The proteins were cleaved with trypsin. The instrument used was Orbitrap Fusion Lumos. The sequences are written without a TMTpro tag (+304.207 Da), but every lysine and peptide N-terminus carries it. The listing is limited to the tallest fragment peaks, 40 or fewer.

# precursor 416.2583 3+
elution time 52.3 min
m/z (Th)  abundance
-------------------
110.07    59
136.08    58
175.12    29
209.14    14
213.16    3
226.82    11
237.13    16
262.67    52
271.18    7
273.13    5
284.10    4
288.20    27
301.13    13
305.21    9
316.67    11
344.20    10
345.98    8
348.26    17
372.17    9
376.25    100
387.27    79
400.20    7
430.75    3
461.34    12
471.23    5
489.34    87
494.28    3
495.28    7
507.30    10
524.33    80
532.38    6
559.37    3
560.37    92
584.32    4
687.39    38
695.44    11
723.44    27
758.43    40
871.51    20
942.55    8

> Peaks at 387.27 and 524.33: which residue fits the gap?
The match is histidine (H): gap 137.06, residue mass 137.06.

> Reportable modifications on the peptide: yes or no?
None.

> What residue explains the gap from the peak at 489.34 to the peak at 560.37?
The spacing comes out at 71.03. That corresponds to alanine (A), residue mass 71.04.

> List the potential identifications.
* AIAYHVLR (very high, 99%)

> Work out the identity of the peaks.
110.07 H immonium, 136.08 Y immonium, 175.12 y1, 209.14 internal HV-CO, 213.16 internal VL, 237.13 internal HV, 262.67 y4 2+, 271.18 y2-NH3, 273.13 internal YH-CO, 288.20 y2, 301.13 internal YH, 305.21 intact tag, 344.20 y5 2+, 348.26 a1, 372.17 internal AYH, 376.25 b1, 387.27 y3, 400.20 internal YHV, 430.75 b5 2+, 461.34 a2, 471.23 internal AYHV, 489.34 b2, 507.30 y4-NH3, 524.33 y4, 532.38 a3, 560.37 b3, 687.39 y5, 695.44 a4, 723.44 b4, 758.43 y6, 871.51 y7

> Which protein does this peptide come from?
Putative Mg chelatase (Bd2797, Q6MJI0), residues 313 to 320.